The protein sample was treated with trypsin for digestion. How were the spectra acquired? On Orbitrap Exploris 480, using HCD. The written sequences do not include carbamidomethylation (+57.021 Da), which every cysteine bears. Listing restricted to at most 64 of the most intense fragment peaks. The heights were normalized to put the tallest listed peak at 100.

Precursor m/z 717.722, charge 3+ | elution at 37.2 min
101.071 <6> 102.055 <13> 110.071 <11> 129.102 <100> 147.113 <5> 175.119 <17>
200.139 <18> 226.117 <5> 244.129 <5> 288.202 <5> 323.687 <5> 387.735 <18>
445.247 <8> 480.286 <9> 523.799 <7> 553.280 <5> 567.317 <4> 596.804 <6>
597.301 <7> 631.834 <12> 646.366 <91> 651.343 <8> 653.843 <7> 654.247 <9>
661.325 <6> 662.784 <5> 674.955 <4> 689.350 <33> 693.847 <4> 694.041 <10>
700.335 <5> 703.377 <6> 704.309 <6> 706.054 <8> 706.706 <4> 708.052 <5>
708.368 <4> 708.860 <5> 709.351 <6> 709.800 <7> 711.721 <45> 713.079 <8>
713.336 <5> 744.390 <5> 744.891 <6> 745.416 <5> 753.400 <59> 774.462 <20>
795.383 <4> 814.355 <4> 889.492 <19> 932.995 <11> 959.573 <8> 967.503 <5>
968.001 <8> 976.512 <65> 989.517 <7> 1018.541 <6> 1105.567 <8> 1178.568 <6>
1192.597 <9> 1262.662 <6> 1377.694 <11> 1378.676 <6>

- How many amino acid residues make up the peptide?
  The peptide has 19 residues.

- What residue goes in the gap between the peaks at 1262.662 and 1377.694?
  The spacing comes out at 115.032. That corresponds to aspartate (D), residue mass 115.027.

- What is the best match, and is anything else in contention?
  AKSSSRKTISSEDKPFNLR (prob. 99%)

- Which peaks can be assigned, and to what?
    175.12 y1+
  288.20 y2+
  646.37 y5+
  323.69 y5++
  774.46 y6+
  387.74 y6++
  889.49 y7+
  445.25 y7++
  1018.54 y8+
  1105.57 y9+
  553.28 y9++
  1192.60 y10+
  596.80 y10++
  933.00 y16++
  976.51 y17++
  651.34 y17+++
  694.04 y18+++
  200.14 b2+
  959.57 b9+
  480.29 b9++
  523.80 b10++
  567.32 b11++
  1262.66 b12+
  631.83 b12++
  1377.69 b13+
  689.35 b13++
  753.40 b14++
  967.50 y17-H2O++
  968.00 y17-NH3++
  744.39 b14-H2O++
  744.89 b14-NH3++
  711.72 prec-H2O+++
  244.13 int. DK
  102.06 immonium E
  597.30 y10++ iso1